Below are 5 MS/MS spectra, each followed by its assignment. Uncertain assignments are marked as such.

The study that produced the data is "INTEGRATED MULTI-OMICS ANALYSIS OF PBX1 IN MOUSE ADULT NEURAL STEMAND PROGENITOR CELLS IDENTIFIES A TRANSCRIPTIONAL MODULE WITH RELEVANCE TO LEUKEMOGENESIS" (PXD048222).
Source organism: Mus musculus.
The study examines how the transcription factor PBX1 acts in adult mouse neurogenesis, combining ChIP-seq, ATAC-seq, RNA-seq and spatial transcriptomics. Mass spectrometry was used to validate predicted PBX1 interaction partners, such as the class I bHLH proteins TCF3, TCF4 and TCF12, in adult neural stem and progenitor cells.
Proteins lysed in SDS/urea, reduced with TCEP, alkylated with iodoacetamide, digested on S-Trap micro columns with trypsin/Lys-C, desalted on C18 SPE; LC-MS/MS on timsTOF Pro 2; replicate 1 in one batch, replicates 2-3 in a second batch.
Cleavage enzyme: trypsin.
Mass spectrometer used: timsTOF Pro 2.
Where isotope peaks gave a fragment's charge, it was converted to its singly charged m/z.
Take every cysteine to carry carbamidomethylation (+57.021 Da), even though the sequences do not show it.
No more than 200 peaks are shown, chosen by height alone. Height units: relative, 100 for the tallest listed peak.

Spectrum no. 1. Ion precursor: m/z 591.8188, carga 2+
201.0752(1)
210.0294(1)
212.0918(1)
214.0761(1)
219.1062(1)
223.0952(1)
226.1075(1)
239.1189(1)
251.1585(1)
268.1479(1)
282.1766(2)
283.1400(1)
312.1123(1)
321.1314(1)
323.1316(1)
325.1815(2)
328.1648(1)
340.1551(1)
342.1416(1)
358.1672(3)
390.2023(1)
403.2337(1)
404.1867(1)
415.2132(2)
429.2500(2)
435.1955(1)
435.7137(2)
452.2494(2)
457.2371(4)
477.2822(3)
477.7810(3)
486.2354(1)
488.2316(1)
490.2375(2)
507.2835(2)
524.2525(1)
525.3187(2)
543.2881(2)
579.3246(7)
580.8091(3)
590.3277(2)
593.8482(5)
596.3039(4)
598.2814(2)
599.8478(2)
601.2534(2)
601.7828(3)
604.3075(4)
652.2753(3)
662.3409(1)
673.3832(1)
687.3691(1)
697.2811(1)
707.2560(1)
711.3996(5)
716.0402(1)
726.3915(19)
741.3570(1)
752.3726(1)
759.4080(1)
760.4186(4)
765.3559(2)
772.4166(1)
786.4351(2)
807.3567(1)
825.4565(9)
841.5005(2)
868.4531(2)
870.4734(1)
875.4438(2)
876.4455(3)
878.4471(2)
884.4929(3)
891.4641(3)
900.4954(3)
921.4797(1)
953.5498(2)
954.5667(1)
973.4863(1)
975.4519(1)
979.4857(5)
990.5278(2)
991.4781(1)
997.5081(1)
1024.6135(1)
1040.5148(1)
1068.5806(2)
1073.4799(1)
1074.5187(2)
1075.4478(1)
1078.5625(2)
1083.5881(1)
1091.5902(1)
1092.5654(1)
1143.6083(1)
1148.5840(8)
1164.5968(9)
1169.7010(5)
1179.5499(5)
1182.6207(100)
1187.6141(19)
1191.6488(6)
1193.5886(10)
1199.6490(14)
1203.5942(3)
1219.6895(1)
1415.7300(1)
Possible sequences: {"NDKVFFASVR": 0.99}
Molecular formula: C54H83N15O15
Peak annotations: y5 579.3246 | y6 726.3915 | y7 825.4565 | y8 953.5498 | y8^2 477.2822 | y9 1068.5806 | b3 358.1672 | b4 457.2371 | b5 604.3075 | b3-H2O 340.1551 | b9-NH3 991.4781 | precursor 1182.6207

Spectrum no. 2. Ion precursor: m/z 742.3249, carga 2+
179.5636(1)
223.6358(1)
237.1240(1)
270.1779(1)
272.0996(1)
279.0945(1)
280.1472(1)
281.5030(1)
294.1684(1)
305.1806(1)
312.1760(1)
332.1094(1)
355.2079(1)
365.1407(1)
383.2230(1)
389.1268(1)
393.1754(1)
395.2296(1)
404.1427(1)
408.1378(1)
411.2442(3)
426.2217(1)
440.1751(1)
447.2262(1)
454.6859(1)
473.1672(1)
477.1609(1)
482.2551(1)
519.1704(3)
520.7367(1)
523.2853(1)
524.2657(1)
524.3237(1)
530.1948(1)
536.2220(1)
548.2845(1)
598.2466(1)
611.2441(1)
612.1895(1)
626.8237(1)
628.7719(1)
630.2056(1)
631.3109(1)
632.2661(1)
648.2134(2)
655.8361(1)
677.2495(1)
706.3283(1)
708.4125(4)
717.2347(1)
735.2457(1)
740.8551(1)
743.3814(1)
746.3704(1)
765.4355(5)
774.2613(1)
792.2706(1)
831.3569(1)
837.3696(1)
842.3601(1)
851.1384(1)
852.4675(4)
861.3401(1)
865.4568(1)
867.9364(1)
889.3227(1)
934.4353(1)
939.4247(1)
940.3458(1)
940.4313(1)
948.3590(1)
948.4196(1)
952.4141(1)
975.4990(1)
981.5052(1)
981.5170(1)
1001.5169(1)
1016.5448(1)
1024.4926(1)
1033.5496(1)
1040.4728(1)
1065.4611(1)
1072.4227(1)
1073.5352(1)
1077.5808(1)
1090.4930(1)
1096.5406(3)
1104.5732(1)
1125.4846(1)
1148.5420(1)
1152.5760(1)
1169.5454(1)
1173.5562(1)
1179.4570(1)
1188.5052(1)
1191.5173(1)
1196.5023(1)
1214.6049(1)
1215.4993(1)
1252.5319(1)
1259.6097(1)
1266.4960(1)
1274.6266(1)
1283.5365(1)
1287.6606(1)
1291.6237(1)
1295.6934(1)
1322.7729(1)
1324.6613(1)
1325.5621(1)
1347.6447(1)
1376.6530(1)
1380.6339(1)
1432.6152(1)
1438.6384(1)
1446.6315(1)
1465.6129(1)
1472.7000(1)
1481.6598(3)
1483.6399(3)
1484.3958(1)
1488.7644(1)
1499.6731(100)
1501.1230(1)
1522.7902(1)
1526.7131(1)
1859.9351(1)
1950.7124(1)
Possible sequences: {"LSSMNNMGLSNCR": 0.60, "none of these": 0.40}
Peak annotations: y4 536.2220 | y6 706.3283 | y7 837.3696 | y9 1065.4611 | y10 1196.5023 | y11 1283.5365 | b9 948.4196 | y10-NH3 1179.4570 | y11-NH3 1266.4960 | precursor 1483.6399

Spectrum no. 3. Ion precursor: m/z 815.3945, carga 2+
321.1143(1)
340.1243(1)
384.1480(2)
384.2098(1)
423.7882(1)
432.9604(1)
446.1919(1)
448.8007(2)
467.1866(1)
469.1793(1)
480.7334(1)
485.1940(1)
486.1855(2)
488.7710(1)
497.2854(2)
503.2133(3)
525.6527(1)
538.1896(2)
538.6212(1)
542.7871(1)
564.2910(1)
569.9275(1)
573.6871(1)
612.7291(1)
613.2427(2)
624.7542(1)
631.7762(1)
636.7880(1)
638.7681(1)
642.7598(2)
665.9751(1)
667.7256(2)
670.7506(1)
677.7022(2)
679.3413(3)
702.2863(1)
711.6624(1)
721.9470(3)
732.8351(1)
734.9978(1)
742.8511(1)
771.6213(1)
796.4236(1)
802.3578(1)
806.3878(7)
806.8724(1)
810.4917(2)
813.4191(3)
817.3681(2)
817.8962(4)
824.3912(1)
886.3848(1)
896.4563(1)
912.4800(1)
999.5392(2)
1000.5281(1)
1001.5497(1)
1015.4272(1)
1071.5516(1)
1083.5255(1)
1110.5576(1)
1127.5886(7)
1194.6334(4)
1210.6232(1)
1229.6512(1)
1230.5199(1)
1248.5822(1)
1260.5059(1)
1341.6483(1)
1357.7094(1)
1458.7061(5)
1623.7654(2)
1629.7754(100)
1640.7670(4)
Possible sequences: {"GNTETGASVSQTNHVK": 0.90}
Molecular formula: C65H108N22O27; Organism: Mus musculus
Peak annotations: y4 497.2854 | y7 813.4191 | y8 912.4800 | y9 999.5392 | y11 1127.5886 | y11^2 564.2910 | y13^2 679.3413 | y14 1458.7061 | b5 503.2133 | b9 817.3681 | y11-NH3 1110.5576 | y12-H2O 1210.6232 | b4-H2O 384.1480 | b5-H2O 485.1940 | b5-NH3 486.1855 | b10-H2O 886.3848 | b11-NH3 1015.4272 | b13-NH3 1230.5199 | precursor-H2O^2 806.3878 | precursor-NH3^2 806.8724 | precursor 1629.7754

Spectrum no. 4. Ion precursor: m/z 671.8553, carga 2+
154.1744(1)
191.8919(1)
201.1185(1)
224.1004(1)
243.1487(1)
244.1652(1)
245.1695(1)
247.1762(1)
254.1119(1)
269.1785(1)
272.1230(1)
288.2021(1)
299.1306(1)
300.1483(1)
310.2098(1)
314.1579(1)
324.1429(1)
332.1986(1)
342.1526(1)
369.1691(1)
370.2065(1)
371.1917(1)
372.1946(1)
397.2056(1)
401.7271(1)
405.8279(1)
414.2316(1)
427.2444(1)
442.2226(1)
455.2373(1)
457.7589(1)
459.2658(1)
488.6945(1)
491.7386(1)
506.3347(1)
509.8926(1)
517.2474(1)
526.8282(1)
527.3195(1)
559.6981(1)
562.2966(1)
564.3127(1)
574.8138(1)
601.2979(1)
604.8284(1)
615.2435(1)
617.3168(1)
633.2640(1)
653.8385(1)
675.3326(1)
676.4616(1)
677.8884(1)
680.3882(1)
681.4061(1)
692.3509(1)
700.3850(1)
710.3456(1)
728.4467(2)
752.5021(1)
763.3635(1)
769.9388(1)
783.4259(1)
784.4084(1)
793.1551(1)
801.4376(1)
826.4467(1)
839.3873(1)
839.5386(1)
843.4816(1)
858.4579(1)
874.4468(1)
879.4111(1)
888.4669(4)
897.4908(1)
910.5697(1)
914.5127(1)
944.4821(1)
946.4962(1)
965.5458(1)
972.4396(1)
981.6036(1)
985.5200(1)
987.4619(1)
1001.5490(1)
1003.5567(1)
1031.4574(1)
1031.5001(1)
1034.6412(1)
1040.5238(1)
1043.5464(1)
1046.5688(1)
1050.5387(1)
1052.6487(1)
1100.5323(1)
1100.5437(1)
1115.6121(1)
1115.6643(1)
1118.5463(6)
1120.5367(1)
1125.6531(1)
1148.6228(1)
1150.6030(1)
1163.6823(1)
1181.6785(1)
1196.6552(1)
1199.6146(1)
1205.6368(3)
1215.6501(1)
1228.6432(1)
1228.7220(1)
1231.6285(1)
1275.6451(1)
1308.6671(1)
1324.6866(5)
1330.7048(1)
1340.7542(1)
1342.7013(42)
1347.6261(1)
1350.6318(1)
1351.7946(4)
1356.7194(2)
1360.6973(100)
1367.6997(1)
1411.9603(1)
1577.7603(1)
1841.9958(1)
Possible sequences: {"HGFISTHFLQR": 0.60, "none of these": 0.40}
Peak annotations: y5 700.3850 | y6 801.4376 | y7 888.4669 | y8 1001.5490 | y9 1148.6228 | y9^2 574.8138 | y10 1205.6368 | b3 342.1526 | b4 455.2373 | b9 1040.5238 | y6-H2O 783.4259 | y6-NH3 784.4084 | b3-H2O 324.1429 | a3 314.1579 | a4 427.2444 | precursor 1342.7013

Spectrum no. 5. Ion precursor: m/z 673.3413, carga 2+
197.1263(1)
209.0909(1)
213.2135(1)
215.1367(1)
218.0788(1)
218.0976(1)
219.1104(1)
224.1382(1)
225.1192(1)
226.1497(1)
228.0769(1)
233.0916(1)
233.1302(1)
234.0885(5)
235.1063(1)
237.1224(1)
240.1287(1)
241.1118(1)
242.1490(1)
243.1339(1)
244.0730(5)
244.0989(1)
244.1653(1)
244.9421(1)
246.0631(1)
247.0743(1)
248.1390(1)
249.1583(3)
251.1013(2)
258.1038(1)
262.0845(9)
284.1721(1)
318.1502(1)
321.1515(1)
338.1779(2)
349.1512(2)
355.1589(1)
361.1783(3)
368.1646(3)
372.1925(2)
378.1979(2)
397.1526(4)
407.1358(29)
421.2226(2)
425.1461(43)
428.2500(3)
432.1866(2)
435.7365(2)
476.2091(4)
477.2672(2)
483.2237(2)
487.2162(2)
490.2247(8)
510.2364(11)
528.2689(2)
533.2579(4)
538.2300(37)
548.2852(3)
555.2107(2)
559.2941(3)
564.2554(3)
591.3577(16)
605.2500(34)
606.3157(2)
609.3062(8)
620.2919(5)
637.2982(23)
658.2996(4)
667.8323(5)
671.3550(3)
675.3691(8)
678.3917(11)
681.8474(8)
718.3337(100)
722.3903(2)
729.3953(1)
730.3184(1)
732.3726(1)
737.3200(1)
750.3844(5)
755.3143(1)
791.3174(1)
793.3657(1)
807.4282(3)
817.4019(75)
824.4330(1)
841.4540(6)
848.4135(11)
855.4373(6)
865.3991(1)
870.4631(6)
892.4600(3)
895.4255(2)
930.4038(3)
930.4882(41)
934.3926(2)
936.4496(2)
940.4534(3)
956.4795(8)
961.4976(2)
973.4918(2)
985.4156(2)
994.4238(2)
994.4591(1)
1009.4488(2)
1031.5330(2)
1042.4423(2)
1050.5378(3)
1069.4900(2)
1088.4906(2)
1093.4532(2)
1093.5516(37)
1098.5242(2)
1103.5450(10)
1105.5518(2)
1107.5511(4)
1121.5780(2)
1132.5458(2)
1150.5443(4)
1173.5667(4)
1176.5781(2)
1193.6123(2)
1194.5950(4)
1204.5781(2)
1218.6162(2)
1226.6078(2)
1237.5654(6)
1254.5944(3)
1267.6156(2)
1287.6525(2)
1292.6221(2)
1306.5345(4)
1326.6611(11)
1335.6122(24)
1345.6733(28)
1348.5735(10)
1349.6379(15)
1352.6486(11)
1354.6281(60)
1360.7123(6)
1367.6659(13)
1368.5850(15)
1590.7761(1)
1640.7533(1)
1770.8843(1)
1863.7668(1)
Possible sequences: {"ELFDYSPPLHK": 0.90}
Molecular formula: C64H92N14O18; Organism: Mus musculus
Peak annotations: y2 284.1721 | y5 591.3577 | y6 678.3917 | y7 841.4540 | y8 956.4795 | y9 1103.5450 | b2 243.1339 | b6 755.3143 | y7-NH3 824.4330 | b2-H2O 225.1192 | b3-H2O 372.1925 | b4-H2O 487.2162 | b6-H2O 737.3200 | a2 215.1367 | precursor 1345.6733